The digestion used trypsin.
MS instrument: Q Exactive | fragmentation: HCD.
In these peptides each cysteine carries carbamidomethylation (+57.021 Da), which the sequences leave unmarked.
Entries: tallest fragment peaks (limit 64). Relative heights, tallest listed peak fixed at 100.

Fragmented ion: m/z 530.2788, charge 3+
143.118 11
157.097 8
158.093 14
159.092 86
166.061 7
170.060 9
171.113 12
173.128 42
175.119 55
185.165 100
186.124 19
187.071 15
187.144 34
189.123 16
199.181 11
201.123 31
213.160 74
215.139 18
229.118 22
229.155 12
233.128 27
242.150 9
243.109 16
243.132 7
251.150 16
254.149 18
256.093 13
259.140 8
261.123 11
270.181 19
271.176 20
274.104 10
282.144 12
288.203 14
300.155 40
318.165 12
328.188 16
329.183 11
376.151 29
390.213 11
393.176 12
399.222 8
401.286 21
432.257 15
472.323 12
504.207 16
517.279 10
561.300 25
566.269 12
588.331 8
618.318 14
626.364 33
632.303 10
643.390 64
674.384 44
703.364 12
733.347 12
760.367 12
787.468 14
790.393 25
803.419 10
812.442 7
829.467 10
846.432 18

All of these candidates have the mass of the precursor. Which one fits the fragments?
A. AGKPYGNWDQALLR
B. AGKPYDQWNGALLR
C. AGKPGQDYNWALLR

Answer: B
b and y ions with a match: 7 for A, 11 for B and 5 for C.

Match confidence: very strong, 99%
Peak identities: {"175.12": "y1", "288.20": "y2", "401.29": "y3", "472.32": "y4", "643.39": "y6", "829.47": "y7", "618.32": "y10(2+)", "517.28": "b5", "259.14": "b5(2+)", "632.30": "b6", "760.37": "b7", "158.09": "y1-17", "271.18": "y2-17", "626.36": "y6-17", "812.44": "y7-17", "242.15": "int(GAL)", "243.11": "int(NGA)", "376.15": "int(PYD)", "504.21": "int(PYDQ)", "159.09": "W immonium"}